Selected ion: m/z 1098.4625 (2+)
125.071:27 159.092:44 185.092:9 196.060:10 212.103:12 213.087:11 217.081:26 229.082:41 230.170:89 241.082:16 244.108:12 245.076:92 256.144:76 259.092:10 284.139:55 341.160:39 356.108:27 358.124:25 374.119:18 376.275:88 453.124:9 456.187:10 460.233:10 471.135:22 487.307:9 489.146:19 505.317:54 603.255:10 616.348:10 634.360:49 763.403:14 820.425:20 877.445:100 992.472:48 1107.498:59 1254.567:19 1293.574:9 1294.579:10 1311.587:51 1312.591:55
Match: (+42.01)-ADEEDPWGFDDGGEEEK(+229.16) [almost certain]
Chemical formula: C91[13C]4H131N20[15N]O39
Precursor mass error: +4.0 ppm
Intensity explained: 93%
Bonds covered: 12 of 16
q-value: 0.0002
Observed mass: 2194.910 Da
Annotated peaks:
imm. W	159.092
internal-DP-CO	185.092
internal-DP	213.087
internal-DE-CO	217.081
b2	229.082
cleaved tag	230.170
internal-EE-H2O	241.082
internal-WG	244.108
internal-DE	245.076
internal-PW-CO	256.144
internal-EE	259.092
internal-PW	284.139
internal-PWG	341.160
internal-DEE-H2O	356.108
b3	358.124
internal-DEE	374.119
y1	376.275
internal-DPWG	456.187
y2-H2O	487.307
internal-DEED	489.146
y2	505.317
internal-PWGFD	603.255
y3-H2O	616.348
y3	634.360
y4	763.403
y5	820.425
y6	877.445
y7	992.472
y8	1107.498
y9	1254.567
y10-H2O	1293.574
y10-H2O isotope	1294.579
y10	1311.587
y10 isotope	1312.591

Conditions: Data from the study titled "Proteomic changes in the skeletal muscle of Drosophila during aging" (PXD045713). The sample material stems from Drosophila melanogaster. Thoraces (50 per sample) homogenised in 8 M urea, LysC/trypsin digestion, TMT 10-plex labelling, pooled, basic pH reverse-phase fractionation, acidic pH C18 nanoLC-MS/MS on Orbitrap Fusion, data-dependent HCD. Sample conditions: run type: fraction series; strain: w1118; material: thorax (skeletal muscle), male; mixed conditions: age 1 week and 8 weeks; fraction: 10. The protease here was trypsin. Peptides were fragmented with HCD and the spectra were recorded on Orbitrap Fusion.